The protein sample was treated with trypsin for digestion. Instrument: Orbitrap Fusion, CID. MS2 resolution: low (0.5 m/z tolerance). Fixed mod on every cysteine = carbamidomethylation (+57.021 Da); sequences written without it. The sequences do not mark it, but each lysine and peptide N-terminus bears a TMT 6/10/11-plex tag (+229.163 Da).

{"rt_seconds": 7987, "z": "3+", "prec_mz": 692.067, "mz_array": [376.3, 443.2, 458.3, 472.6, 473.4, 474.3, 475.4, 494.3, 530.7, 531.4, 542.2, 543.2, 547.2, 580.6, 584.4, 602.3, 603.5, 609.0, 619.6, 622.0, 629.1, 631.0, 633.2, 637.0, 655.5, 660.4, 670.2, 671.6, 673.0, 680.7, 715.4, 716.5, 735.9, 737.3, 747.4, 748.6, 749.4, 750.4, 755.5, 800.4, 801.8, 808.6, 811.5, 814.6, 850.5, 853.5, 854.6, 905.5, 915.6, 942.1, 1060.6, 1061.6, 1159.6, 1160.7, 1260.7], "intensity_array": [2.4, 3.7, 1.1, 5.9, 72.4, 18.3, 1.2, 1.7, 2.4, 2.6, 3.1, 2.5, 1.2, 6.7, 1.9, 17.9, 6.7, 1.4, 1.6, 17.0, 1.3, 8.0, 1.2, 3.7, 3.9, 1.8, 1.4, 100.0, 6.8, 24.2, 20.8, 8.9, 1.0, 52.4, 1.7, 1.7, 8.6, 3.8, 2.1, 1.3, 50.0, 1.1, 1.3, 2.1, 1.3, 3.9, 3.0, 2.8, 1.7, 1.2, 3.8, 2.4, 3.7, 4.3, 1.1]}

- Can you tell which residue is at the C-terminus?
  Lysine, symbol K.

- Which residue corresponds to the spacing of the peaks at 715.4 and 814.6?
  The two peaks differ by 99.2; this matches valine (V), residue mass 99.1.

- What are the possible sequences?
  DYLQPDVVTVLEPK
Confidence in the match: 0.99

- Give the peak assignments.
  {"376.3": "y1", "473.4": "y2", "474.3": "y2 isotope", "530.7": "b7²⁺", "602.3": "y3", "603.5": "y3 isotope", "622.0": "b9-H2O²⁺", "631.0": "b9²⁺", "671.6": "b10-H2O²⁺", "680.7": "b10²⁺", "715.4": "y4", "716.5": "y4 isotope", "737.3": "b11²⁺", "749.4": "b4", "750.4": "b4 isotope", "801.8": "b12²⁺", "814.6": "y5", "1060.6": "b7", "1061.6": "b7 isotope", "1159.6": "b8"}

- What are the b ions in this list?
  b4, b7, b8, b9, b10, b11 and b12.